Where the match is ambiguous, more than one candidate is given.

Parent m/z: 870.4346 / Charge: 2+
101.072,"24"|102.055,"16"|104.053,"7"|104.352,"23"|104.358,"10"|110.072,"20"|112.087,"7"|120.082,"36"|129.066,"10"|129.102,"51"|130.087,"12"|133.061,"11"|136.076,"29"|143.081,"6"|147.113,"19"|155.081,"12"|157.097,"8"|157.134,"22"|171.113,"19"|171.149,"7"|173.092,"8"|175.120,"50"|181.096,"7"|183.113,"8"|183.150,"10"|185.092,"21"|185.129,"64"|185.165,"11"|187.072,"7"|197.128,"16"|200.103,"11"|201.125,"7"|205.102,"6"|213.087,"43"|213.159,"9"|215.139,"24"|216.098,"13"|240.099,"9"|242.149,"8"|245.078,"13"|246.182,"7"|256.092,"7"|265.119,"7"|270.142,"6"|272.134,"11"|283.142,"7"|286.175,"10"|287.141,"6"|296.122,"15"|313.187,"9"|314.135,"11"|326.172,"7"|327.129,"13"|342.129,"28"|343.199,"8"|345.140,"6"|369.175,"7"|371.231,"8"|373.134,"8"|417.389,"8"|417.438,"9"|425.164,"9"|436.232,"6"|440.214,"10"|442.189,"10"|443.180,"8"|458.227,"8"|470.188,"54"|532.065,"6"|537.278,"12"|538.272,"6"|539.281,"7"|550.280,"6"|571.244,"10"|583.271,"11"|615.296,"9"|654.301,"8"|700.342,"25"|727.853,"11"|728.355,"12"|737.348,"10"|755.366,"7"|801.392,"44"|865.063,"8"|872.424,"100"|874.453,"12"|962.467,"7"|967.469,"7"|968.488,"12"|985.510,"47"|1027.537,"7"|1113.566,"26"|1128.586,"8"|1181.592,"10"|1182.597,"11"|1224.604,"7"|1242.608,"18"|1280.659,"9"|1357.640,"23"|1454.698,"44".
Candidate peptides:
- LATPDEQIATYTFNR, 99%
Calculated monoisotopic mass: 1738.8526 Da | Mass error: +1.2 ppm | Bonds covered: 12 of 14 | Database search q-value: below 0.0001 | Organism: Bordetella bronchiseptica | Neutral mass: 1738.855 Da | Order not fixed by the main ion series: L1-A2, F13-N14
Peak annotations: 175.120 y(1), 436.232 y(3), 537.278 y(4), 700.342 y(5), 801.392 y(6), 872.424 y(7), 985.510 y(8), 1113.566 y(9), 1242.608 y(10), 1357.640 y(11), 1454.698 y(12), 727.853 y(12) 2+, 185.129 b(2), 286.175 b(3), 755.366 b(7), 272.134 y(2)-NH3, 968.488 y(8)-NH3, 1224.604 y(10)-H2O, 737.348 b(7)-H2O, 157.134 a(2), 296.122 internal TPD-H2O, 313.187 internal QIA, 314.135 internal TPD, 342.129 internal PDE, 373.134 internal DEQ, 443.180 internal TPDE, 470.188 internal PDEQ, 583.271 internal PDEQI, 101.072 imm Q, 102.055 imm E, 112.087 imm R-NH3, 120.082 imm F, 136.076 imm Y, 728.355 y(12) 2+ iso1

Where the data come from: Taxonomy: Bordetella bronchiseptica. The study examines how Bordetella species cope with copper excess. Bacteria grown in Stainer-Scholte medium with or without 2 mM CuSO4 were analysed by shotgun proteomics of soluble and insoluble fractions to find copper-induced proteins. Sample conditions: material: cells; medium: Stainer-Scholte medium. Proteolysis was carried out with trypsin. The peptides were measured on Q Exactive.